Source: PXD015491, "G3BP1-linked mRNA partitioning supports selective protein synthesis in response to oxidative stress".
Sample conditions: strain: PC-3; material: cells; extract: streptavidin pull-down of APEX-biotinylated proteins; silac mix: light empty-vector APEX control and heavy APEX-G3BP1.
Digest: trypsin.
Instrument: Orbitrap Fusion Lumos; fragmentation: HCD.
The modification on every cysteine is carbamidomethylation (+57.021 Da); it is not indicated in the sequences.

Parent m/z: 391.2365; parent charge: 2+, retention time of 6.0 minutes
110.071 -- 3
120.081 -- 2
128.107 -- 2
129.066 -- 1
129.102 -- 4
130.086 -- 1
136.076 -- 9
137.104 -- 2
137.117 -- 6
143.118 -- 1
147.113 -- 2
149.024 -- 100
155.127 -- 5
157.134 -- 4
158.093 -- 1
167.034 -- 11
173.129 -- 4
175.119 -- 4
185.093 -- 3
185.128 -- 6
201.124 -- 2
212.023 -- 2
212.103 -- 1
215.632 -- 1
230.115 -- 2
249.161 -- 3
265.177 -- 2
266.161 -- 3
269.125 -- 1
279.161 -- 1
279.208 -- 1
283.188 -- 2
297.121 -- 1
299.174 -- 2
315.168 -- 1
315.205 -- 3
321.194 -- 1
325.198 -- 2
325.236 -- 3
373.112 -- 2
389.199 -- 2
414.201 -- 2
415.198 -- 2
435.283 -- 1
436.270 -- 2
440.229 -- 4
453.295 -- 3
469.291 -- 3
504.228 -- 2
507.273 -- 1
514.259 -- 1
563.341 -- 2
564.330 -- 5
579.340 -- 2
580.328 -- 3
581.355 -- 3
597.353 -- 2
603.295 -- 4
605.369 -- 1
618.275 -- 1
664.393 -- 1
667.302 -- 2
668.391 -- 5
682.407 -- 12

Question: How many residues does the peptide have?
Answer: Residue count: 7.

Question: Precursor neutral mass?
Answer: In daltons, 780.458, from (m/z − 1.00728) × 2.

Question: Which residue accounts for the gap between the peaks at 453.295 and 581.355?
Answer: The gap is 128.060, which matches glutamine (Q), residue mass 128.059.

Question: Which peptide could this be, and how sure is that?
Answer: VTQQGLK(+8)
Probability: 99%
Alternative assignments: none in contention

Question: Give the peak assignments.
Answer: {"y(1)-H2O": 137.117, "y(1)": 155.127, "a(2)": 173.129, "b(2)": 201.124, "y(3)": 325.236, "y(4)-H2O": 435.283, "y(4)-NH3": 436.270, "y(4)": 453.295, "b(5)": 514.259, "y(5)-NH3": 564.330, "y(5)": 581.355, "y(6)-H2O": 664.393, "y(6)": 682.407}

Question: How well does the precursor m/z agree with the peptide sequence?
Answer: Calculated m/z: 391.2365; error: -0.1 ppm.

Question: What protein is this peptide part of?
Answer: Fatty acid synthase (FASN, P49327), residues 1152 to 1158.

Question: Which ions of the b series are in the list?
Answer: b2 and b5.